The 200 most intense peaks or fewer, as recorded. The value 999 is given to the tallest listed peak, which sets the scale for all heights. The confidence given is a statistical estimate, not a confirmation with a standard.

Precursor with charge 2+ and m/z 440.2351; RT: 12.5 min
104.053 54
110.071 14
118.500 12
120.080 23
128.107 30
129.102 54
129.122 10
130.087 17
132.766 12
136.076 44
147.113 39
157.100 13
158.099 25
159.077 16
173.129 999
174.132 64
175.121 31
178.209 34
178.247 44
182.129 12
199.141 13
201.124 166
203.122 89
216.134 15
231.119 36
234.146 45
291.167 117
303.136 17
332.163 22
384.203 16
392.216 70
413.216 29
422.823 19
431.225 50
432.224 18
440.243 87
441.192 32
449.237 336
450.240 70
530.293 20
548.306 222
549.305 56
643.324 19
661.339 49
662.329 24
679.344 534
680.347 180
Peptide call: SIMVGTGSK
Estimated confidence: very strong
Modifications: none
Mass error: +2.8 ppm
Precursor neutral mass: 878.456 Da
Residues whose order the peaks leave open: S1-I2
Ions assigned: imm(M) 104.053 | y1-H2O+ 129.102 | y1-NH3+ 130.087 | y1+ 147.113 | int. GT 159.077 | a2+ 173.129 | a2+ M+1 174.132 | b2+ 201.124 | int. MV-CO 203.122 | y2-H2O+ 216.134 | int. MV 231.119 | y2+ 234.146 | y3+ 291.167 | b3+ 332.163 | y4+ 392.216 | b4-H2O+ 413.216 | b4+ 431.225 | y5+ 449.237 | y5+ M+1 450.240 | y6-H2O+ 530.293 | y6+ 548.306 | y6+ M+1 549.305 | y7-H2O+ 661.339 | y7+ 679.344 | y7+ M+1 680.347

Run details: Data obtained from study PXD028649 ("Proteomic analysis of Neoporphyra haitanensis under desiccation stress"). The sample originates from Pyropia haitanensis. The sample: material: thalli; treatment: hydrated (control). The digest was prepared with trypsin. Instrument and fragmentation method: Orbitrap Fusion Lumos, HCD.